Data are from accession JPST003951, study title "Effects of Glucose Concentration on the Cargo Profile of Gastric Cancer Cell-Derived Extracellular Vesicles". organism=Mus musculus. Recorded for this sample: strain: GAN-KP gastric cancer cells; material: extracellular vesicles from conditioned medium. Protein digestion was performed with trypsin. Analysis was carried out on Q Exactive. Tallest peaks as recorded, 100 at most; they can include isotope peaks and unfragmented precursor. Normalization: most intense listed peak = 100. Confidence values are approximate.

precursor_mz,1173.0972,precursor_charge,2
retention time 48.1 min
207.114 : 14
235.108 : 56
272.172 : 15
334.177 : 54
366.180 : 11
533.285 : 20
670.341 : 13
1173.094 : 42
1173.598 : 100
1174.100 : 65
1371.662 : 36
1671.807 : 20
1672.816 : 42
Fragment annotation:
272.172 → y2
533.285 → y4
670.341 → y5
1371.662 → y11
1671.807 → y14
235.108 → b2
334.177 → b3
207.114 → a2
1173.094 → precursor^2+
1173.598 → precursor^2+ 13C
1174.100 → precursor^2+ 13C2
Sequences that fit:
1) SFVLNLGKDSNNLC[Carbamidomethyl]LHFNPR (fairly high, 90%)
Elemental formula: C103H161N31O30S
Explained intensity: 89%
Source protein: Galectin-1 (Lgals1, P16045)
Protein positions: 30-49
Species: Mus musculus
Observed mass: 2344.180 Da
Order taken from the database: S1-F2, L4-L6, G7-D9, S10-L15, F17-N18, P19-R20